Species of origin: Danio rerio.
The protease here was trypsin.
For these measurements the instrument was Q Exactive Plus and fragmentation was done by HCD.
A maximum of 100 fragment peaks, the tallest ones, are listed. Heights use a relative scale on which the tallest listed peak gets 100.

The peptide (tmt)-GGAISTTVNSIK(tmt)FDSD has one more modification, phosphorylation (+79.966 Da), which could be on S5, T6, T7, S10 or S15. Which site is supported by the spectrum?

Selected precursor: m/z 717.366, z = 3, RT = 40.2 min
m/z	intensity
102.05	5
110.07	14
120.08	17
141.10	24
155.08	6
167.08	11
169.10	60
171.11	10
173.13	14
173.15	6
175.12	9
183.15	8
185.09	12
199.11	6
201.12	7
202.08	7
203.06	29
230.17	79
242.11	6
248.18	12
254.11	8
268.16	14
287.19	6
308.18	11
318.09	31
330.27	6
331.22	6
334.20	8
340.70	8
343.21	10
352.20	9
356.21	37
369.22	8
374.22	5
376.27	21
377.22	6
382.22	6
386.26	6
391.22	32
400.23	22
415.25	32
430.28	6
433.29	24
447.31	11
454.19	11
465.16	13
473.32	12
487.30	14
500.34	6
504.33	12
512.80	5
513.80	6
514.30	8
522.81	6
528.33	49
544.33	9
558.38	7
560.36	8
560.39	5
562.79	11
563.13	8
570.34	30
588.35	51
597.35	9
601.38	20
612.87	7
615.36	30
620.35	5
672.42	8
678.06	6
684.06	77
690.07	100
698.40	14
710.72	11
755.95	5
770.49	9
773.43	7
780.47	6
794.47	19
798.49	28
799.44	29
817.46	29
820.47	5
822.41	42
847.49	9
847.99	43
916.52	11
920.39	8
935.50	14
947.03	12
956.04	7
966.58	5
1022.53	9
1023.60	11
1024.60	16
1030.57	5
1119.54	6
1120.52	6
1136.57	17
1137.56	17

The modification lies on S15, hence (tmt)-GGAISTTVNSIK(tmt)FDS(ph)D. There is a fit between y4 at 563.13, b12^2 at 794.47 and y5 at 920.39 and S15, and none between y4 at 563.13, b12^2 at 794.47 and y5 at 920.39 and S10. b12^2 at 794.47, b7 at 817.46 and y5 at 920.39: consistent with S15, not with T7. b12^2 at 794.47, b7 at 817.46 and y5 at 920.39 can be explained by S15 but not by T6.

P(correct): 99%
Annotated peaks: 230.17 [whole tag], 528.33 [b4], 822.41 [y5-98], 415.25 [b3], 318.09 [y3-98], 615.36 [b5], 203.06 [y2-98], 799.44 [b7-18], 817.46 [b7], 794.47 [b12^2], 120.08 [imm F], 1136.57 [y8-98], 698.40 [b6-18], 935.50 [y6-98], 465.16 [y4-98], 916.52 [b8], 1022.53 [y7-98], 597.35 [b5-18], 920.39 [y5], 563.13 [y4], 672.42 [internal NSIK(tmt)], 558.38 [internal SIK(tmt)], 500.34 [a4], 287.19 [b1], 620.35 [internal K(tmt)FD], 1030.57 [b9]